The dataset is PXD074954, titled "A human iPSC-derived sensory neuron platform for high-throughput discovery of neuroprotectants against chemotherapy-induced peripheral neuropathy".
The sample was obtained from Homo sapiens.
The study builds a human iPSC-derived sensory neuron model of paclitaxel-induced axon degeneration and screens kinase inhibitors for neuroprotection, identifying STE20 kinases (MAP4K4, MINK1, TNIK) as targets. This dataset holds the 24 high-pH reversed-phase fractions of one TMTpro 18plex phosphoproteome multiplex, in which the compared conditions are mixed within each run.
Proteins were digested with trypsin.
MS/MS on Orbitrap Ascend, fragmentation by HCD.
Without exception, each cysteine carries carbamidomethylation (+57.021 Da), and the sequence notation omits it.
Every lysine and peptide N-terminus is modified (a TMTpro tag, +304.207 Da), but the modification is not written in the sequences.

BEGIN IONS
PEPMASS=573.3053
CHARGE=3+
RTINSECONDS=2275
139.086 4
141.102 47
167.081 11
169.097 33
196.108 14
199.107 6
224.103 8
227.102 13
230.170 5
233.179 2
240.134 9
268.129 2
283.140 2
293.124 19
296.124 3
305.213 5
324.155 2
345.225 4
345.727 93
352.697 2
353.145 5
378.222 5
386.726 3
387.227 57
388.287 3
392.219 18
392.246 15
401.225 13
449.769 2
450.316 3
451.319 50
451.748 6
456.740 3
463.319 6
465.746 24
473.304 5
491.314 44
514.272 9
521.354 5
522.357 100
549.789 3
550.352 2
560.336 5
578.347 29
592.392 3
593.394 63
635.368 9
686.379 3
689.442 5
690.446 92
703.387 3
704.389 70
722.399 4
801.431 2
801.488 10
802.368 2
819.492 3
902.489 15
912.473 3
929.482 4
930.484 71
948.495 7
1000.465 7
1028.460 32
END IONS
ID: SVSGS[Phospho]PEPAAK
Conf.: confident, 99%
Modifications: phosphorylation on S5
Elemental formula: C59[13C]14H123N14[15N]4O26P
Mass error: -0.2 ppm
Share of listed intensity explained: 74%
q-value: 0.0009
Identified fragments:
141.102  internal PA-CO
169.097  internal PA
199.107  internal PE-CO
227.102  internal PE
240.134  internal PAA
305.213  cleaved tag
324.155  internal PEP
345.727  y4^2+
392.246  b1
449.769  y6-H2O^2+
451.319  y1
463.319  a2
473.304  b2-H2O
491.314  b2
522.357  y2
550.352  a3
560.336  b3-H2O
578.347  b3
593.394  y3
635.368  b4
690.446  y4
704.389  b5-H3PO4
802.368  b5
819.492  y5
930.484  b7-H3PO4
1000.465  a7
1028.460  b7